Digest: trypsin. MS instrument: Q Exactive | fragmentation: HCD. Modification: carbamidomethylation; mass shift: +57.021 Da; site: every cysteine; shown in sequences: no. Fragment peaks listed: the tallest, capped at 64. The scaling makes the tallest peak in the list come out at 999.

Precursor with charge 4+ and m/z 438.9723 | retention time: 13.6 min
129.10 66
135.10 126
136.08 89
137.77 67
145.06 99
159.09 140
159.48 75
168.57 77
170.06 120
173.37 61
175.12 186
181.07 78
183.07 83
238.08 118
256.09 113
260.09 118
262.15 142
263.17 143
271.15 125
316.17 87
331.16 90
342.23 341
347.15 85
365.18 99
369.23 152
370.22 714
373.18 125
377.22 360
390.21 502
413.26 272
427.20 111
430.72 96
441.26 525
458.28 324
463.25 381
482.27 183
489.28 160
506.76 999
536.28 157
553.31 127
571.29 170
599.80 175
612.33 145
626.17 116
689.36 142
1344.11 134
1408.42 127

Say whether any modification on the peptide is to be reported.
No modification to report.

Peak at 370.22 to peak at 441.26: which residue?
The interval measures 71.04 and matches alanine (A), residue mass 71.04.

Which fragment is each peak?
* 175.12 = y1
* 369.23 = y3
* 263.17 = y4++
* 377.22 = y6++
* 463.25 = y8++
* 506.76 = y9++
* 571.29 = y10++
* 599.80 = y11++
* 271.15 = b3
* 370.22 = b4
* 441.26 = b5
* 612.33 = b7
* 342.23 = a4
* 413.26 = a5
* 145.06 = internal SG
* 260.09 = internal SGD
* 482.27 = internal VERP

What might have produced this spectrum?
RGGVANGESGDVERPPR
Confidence: confident